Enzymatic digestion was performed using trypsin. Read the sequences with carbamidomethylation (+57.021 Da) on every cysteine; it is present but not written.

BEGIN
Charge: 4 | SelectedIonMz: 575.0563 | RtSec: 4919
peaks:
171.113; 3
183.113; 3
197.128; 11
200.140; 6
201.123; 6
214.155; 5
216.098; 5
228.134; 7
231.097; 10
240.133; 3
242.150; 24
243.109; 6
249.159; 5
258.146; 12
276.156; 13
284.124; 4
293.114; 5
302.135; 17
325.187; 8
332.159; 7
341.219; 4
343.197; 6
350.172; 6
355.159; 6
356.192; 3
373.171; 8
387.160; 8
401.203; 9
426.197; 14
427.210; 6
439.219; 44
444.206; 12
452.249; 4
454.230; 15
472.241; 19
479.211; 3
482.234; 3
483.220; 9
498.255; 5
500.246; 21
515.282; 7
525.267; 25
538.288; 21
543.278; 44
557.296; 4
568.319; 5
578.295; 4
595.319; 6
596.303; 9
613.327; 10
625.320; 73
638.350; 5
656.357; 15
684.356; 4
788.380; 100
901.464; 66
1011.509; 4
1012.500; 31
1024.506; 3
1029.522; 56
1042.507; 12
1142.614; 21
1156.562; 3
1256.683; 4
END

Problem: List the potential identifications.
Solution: AAVTEAIGSQNLLQIYSVYEK 0.99

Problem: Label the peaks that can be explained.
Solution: 276.156 -> y2, 439.219 -> y3, 538.288 -> y4, 625.320 -> y5, 788.380 -> y6, 901.464 -> y7, 1029.522 -> y8, 1142.614 -> y9, 557.296 -> y20^4+, 242.150 -> b3, 343.197 -> b4, 472.241 -> b5, 543.278 -> b6, 656.357 -> b7, 1042.507 -> b11, 258.146 -> y2-H2O, 1011.509 -> y8-H2O, 1012.500 -> y8-NH3, 325.187 -> b4-H2O, 454.230 -> b5-H2O, 525.267 -> b6-H2O, 638.350 -> b7-H2O, 1024.506 -> b11-H2O, 214.155 -> a3, 515.282 -> a6, 171.113 -> int(AV), 183.113 -> int(VT-H2O), 200.140 -> int(NL-CO), 201.123 -> int(VT), 216.098 -> int(SQ), 228.134 -> int(NL), 231.097 -> int(TE), 243.109 -> int(QN), 284.124 -> int(TEA-H2O), 293.114 -> int(YE), 302.135 -> int(TEA), 332.159 -> int(YSV-H2O), 341.219 -> int(NLL), 350.172 -> int(YSV), 356.192 -> int(QNL), 387.160 -> int(GSQN), 401.203 -> int(AVTE), 479.211 -> int(SVYE)